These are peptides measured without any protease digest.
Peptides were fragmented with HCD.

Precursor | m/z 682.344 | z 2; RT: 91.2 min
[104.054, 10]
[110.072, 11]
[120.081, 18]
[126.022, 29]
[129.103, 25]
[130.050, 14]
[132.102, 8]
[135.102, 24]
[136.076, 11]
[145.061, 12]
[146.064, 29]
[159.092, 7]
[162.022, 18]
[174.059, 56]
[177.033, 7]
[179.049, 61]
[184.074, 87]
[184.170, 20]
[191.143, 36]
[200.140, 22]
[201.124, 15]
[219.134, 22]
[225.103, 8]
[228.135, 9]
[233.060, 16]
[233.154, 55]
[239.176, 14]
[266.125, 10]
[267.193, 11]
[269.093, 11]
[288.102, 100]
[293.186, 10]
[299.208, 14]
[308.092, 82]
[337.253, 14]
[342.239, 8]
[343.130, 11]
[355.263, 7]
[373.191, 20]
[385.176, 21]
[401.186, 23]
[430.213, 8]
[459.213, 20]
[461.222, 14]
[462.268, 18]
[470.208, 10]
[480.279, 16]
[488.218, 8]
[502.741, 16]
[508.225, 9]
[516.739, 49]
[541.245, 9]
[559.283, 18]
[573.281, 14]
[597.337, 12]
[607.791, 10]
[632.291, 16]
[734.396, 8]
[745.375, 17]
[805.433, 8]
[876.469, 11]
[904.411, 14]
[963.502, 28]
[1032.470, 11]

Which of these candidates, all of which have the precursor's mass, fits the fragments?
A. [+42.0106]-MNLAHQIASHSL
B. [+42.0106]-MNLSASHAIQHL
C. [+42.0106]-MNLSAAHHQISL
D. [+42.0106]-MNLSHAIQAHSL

Chosen: C ([+42.0106]-MNLSAAHHQISL).

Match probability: 0.99
Fragment assignments: 104.054: immonium M, 110.072: immonium H, 132.102: y(1), 146.064: a(1), 174.059: b(1), 201.124: y(2)-H2O, 219.134: y(2), 288.102: b(2), 373.191: a(3), 401.186: b(3), 470.208: b(4)-H2O, 488.218: b(4), 508.225: b(9)-NH3^2, 516.739: b(9)^2, 541.245: b(5)-H2O, 573.281: b(10)^2, 597.337: y(5), 607.791: b(11)-H2O^2, 734.396: y(6), 805.433: y(7), 876.469: y(8), 904.411: b(8), 963.502: y(9), 1032.470: b(9)